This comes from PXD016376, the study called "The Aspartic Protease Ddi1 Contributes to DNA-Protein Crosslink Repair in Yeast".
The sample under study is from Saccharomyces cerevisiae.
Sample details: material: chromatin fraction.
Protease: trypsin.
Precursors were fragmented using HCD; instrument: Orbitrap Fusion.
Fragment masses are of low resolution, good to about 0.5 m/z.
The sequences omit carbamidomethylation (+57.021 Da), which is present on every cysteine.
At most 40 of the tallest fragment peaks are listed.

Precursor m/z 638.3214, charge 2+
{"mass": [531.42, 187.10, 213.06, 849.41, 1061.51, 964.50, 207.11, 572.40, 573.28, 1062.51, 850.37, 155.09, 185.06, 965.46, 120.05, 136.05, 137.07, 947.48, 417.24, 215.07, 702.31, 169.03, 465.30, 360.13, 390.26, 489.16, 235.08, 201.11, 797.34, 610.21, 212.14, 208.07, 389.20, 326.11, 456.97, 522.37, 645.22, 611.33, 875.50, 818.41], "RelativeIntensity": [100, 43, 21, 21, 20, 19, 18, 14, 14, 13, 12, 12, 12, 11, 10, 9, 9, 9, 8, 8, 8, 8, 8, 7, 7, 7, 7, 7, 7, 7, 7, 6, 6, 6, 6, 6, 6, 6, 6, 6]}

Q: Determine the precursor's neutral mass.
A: Result 1274.628 Da; calc: (m/z − 1.00728) × 2.

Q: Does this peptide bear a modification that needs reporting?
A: Yes. To be listed: a heavy SILAC label on K11.

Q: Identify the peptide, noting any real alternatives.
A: {"DVPDFEGVYVK[+8.0142]": 0.99}

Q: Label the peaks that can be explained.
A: 155.09 [y1], 417.24 [y3], 573.28 [y5], 702.31 [y6], 849.41 [y7], 964.50 [y8], 1061.51 [y9], 531.42 [y9²⁺], 215.07 [b2], 947.48 [y8-NH3], 522.37 [y9-H2O²⁺], 187.10 [a2], 120.05 [Imm-F], 136.05 [Imm-Y], 850.37 [y7 isotope], 965.46 [y8 isotope], 1062.51 [y9 isotope]